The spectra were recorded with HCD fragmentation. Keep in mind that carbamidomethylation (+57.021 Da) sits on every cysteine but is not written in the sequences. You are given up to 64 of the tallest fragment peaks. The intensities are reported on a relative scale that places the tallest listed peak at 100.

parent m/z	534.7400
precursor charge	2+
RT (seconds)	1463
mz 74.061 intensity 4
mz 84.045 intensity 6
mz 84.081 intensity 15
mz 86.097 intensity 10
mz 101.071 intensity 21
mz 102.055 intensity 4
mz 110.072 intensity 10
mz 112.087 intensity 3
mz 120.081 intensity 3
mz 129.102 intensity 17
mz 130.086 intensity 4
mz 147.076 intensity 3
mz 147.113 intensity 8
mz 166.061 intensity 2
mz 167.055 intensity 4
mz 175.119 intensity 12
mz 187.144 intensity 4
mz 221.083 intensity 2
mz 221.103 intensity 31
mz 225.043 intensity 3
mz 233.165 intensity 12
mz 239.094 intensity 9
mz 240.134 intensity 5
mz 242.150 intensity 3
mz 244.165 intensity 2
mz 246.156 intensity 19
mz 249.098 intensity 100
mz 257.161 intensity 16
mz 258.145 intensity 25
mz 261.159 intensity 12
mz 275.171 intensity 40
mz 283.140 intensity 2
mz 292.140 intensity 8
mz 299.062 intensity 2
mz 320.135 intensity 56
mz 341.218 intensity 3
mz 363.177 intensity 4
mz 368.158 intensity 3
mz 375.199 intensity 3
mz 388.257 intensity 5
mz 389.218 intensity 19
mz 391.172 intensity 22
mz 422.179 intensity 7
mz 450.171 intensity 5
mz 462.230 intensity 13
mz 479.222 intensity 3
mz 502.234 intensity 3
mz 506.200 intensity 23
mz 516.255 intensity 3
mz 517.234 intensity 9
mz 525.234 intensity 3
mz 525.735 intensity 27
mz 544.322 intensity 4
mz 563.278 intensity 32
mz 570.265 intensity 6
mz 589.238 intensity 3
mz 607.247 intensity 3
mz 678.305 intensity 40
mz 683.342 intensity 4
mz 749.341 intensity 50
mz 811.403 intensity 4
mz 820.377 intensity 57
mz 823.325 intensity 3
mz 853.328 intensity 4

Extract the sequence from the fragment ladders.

In neutral form, the 2+ precursor at m/z 534.7400 has a mass of 1067.465 Da.

y series read C-terminus first; origin at water plus a proton (19.018):
y1 175.119: +156.101 = R
y2 246.156: +71.037 = A
y3 375.199: +129.043 = E
y4 462.230: +87.031 = S
y5 563.278: +101.048 = T
y6 678.305: +115.027 = D
y7 749.341: +71.036 = A
y8 820.377: +71.036 = A
End of the y ladder to MH+: 248.10 = possibly M(+15.99) + T (order not shown)

For the b series, read from the N-terminus and start from a proton (1.007):
b2 249.098: +248.091 = possibly M(+15.99) + T (order not shown)
b3 320.135: +71.037 = A
b4 391.172: +71.037 = A
b5 506.200: +115.028 = D
b6 607.247: +101.047 = T
b8 823.325: +216.078 = possibly D + T, or E + S (order not shown)
MH+ - H2O - last b ion: 227.14 = possibly A + R, or L/I + N, or Q + V (order not shown)

These steps get as far as <gap 248.091>AADTSEAR, leaving the gaps open.

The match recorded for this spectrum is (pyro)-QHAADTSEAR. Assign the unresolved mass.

The gap of 248.091 is (pyro)-QH, calculated 248.091.
Peptide mass: 1067.463 Da (calculated).

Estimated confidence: 0.99
Fragment assignments:
74.061 T immonium
84.045 a1
101.071 Q immonium
102.055 E immonium
110.072 H immonium
112.087 R-NH3 immonium
175.119 y1
221.103 a2
246.156 y2
249.098 b2
292.140 a3
320.135 b3
363.177 a4
375.199 y3
391.172 b4
462.230 y4
479.222 y9++
506.200 b5
525.735 parent-H2O++
563.278 y5
589.238 b6-H2O
607.247 b6
678.305 y6
749.341 y7
820.377 y8
823.325 b8